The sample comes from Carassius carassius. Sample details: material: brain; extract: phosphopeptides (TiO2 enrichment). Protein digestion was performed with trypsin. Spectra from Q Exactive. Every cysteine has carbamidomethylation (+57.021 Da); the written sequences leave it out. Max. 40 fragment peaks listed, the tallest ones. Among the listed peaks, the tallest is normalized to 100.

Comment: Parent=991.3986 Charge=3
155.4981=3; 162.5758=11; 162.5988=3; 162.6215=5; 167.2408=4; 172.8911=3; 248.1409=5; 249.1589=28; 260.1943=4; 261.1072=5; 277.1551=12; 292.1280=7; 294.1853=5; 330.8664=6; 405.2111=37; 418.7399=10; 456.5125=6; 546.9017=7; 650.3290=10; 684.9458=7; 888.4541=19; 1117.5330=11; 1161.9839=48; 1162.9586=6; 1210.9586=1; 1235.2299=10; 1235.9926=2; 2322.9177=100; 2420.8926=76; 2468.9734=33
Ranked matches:
- IYQFPDCDS(ph)DEDEDFKQQDQELK [60%]
- something else [40%]
Neutral mass: 2971.174 Da
Assigned peaks: 249.1589 -> a(2), 260.1943 -> y(2), 277.1551 -> b(2), 292.1280 -> YQ internal, 405.2111 -> b(3), 888.4541 -> y(7), 1161.9839 -> y(19)-H3PO4^2+, 1210.9586 -> y(19)^2+, 2322.9177 -> y(19)-H3PO4, 2420.8926 -> y(19)